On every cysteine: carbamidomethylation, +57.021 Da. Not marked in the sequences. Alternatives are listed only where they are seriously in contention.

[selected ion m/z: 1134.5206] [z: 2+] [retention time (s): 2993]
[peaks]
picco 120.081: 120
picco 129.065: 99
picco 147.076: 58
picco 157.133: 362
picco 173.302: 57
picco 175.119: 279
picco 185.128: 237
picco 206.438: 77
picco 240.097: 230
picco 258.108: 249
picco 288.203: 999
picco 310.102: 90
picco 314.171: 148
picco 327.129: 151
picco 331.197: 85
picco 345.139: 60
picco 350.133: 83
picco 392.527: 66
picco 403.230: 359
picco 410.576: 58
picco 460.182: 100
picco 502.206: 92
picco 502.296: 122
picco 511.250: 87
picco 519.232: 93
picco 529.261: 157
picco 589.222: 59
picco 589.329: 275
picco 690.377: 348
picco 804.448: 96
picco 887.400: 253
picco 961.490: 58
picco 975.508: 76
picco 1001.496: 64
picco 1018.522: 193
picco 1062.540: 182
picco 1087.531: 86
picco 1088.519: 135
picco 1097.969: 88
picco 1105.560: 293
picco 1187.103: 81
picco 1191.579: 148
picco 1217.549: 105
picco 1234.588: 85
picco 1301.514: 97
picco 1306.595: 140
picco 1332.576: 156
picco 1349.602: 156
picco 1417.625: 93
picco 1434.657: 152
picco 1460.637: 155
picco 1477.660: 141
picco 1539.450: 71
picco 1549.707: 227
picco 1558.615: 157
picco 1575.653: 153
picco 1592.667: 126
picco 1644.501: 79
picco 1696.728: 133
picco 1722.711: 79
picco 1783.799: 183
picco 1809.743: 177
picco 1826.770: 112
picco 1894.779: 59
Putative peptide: AIEQSFDQDESGN[+0.9840]RTSVDLR
How sure: 0.55
Not ruled out: AIEQSFDQDESGNR[+0.9840]TSVDLR, probability 0.45
Too few site-determining ions to place the modification firmly.
Protein: Syntaxin-2 (STX2, P32856)
Taxon: Homo sapiens
Ions assigned for the leading candidate: {"288.203": "y2", "157.133": "a2", "403.230": "y3", "690.377": "y6", "1105.560": "y10", "175.119": "y1", "589.329": "y5", "258.108": "int EQ", "185.128": "b2", "240.097": "int EQ-H2O", "1018.522": "y9", "529.261": "b5", "327.129": "int EQS-H2O", "314.171": "b3", "502.296": "y4", "120.081": "Imm-F", "511.250": "b5-H2O", "350.133": "int SFD", "1001.496": "y9-NH3", "345.139": "int EQS"}

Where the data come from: Species: Homo sapiens. Recorded for this sample: clinical group: histologically normal; time: adult; material: spinal cord; extract: basic reversed-phase peptide fractionation; method: basic reversed-phase fractionation, LTQ Orbitrap Elite; fraction: 20. Digestion enzyme: trypsin. Fragmentation type: HCD.